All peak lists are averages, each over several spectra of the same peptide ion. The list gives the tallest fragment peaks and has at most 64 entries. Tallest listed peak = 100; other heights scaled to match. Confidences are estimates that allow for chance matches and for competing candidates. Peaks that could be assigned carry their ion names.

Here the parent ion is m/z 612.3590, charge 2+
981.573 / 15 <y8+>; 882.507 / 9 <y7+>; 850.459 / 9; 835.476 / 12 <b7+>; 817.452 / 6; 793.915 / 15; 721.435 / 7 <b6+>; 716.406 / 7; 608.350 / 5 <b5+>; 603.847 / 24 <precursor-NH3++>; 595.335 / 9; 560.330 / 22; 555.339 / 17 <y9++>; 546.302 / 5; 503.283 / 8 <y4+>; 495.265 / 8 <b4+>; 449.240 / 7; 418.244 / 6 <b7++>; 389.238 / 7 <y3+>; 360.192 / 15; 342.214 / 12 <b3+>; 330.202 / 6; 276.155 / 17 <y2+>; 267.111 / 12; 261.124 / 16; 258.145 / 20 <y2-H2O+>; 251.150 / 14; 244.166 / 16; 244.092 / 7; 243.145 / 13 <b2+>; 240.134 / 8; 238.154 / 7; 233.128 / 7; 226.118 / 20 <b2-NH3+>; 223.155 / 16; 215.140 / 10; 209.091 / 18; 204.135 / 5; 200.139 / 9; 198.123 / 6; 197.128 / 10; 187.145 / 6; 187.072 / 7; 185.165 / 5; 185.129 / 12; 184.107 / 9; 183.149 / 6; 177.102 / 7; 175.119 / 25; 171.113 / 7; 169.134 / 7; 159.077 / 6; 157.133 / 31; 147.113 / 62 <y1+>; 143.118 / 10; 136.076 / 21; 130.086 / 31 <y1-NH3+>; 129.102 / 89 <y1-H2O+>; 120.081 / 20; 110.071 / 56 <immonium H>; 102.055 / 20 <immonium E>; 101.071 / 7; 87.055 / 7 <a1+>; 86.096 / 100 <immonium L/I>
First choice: NKVH(+15.99)IINLEK (confident)
PTMs: oxidation on H4; Elemental formula: C54H94N16O16; Bond coverage: 9 of 9; Protein: Small ribosomal subunit protein uS2 (rpsB, P0A7V0); Residues the ladder does not order: none

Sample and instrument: Taxon: Escherichia coli. Fragmentation technique: HCD.